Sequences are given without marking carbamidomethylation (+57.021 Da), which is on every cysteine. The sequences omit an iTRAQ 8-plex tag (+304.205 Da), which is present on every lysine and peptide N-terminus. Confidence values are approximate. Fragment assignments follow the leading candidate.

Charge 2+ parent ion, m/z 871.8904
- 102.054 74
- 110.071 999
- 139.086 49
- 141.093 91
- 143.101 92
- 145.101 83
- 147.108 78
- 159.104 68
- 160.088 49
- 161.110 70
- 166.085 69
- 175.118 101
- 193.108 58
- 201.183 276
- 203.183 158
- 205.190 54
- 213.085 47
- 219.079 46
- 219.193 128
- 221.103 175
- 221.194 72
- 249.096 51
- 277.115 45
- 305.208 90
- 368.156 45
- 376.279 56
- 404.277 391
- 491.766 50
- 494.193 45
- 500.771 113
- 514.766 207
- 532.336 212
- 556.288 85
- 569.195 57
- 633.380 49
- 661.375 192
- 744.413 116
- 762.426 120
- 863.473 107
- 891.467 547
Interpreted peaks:
166.085  y1 +F
404.277  b1 +V
532.336  b2 +Q
661.375  b3 +E
762.426  b4 +T
891.467  b5 +E
514.766  b6++ +H
277.115  y2-H2O
744.413  b4-H2O
633.380  a3
863.473  a5
219.079  int(M(+15.99)A)
368.156  int(TEH)
102.054  immonium E
110.071  immonium H
305.208  whole tag
Top candidate: VQETEHM(+15.99)ASDEF
Confidence: 0.99
Elemental formula: C66[13C]7H111N18[15N]O28S; Error: -6.3 ppm; Cleavages seen: 7 of 11; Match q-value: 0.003; From protein: Mesencephalic astrocyte-derived neurotrophic factor homolog (PHATRDRAFT_32237, B7FQL4); Protein's organism: Phaeodactylum tricornutum; Precursor neutral mass: 1741.766 Da; Order not shown by the fragments: M7-E11

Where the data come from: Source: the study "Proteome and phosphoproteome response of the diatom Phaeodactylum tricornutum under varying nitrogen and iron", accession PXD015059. The sample was taken from Phaeodactylum tricornutum. The peptides result from digestion with trypsin. The data come from LTQ Orbitrap Velos.